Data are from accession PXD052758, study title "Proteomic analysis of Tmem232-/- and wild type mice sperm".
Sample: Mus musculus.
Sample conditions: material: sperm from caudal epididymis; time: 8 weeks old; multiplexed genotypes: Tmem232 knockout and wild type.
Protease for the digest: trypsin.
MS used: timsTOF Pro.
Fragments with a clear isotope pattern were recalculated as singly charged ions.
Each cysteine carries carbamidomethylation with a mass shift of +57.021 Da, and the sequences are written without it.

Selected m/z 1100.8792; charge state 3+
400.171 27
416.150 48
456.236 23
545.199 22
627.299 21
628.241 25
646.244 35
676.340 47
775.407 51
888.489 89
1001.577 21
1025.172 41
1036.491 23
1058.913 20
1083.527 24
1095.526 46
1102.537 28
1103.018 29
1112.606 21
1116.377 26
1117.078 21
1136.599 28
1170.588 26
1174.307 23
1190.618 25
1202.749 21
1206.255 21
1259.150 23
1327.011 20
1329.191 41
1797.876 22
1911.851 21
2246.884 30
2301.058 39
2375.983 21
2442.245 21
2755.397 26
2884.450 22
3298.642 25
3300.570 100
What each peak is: y(5) = 676.340, y(6) = 775.407, y(7) = 888.489, y(8) = 1001.577, b(3) = 416.150, b(4) = 545.199, b(5) = 646.244, b(5)-H2O = 628.241, b(16)-NH3 = 1911.851
Potential peptides:
  NDWETTIENFHVVETLADNAIIVYQTHK: high
Monoisotopic mass: 3299.6099 Da
Cleavages seen: 7 of 27
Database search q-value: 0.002
From protein: Ceramide transfer protein (Cert1, Q9EQG9)
Observed mass: 3299.616 Da
Residues whose order the peaks leave open: N1-W3, T6-A20, Y24-K28